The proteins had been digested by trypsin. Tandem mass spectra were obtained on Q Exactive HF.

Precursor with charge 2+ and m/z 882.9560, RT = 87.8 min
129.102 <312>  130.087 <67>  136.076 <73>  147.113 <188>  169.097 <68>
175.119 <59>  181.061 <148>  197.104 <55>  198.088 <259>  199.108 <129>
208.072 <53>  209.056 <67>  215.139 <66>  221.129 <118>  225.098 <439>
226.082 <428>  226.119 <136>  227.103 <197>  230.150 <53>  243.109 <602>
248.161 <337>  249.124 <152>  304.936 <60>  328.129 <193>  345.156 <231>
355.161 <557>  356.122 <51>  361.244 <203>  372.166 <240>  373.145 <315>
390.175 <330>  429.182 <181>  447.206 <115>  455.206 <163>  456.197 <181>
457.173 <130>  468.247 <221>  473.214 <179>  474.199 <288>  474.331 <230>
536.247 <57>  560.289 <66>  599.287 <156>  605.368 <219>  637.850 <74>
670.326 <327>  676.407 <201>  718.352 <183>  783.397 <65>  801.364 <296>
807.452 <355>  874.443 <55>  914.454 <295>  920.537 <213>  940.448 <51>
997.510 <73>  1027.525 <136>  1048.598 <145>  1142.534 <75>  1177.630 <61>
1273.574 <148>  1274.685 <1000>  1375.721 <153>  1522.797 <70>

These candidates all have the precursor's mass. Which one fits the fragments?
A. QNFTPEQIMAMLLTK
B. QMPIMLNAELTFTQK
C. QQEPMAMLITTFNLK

Best fit: A

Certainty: 0.99
Interpreted peaks: 129.102 = y1-H2O | 130.087 = y1-NH3 | 147.113 = y1 | 199.108 = internal TP | 215.139 = internal LT | 221.129 = internal FT-CO | 225.098 = b2-H2O | 226.082 = b2-NH3 | 227.103 = internal PE | 230.150 = y2-H2O | 243.109 = b2 | 248.161 = y2 | 249.124 = internal FT | 355.161 = internal PEQ | 361.244 = y3 | 372.166 = b3-H2O | 373.145 = b3-NH3 | 390.175 = b3 | 468.247 = internal PEQI | 473.214 = b4-H2O | 474.199 = b4-NH3 | 474.331 = y4 | 599.287 = internal PEQIM | 605.368 = y5 | 637.850 = y11²⁺ | 670.326 = internal PEQIMA | 676.407 = y6 | 807.452 = y7 | 874.443 = precursor-NH3²⁺ | 920.537 = y8 | 940.448 = b8-H2O | 1048.598 = y9 | 1142.534 = b10-H2O | 1177.630 = y10 | 1273.574 = b11-H2O | 1274.685 = y11 | 1375.721 = y12 | 1522.797 = y13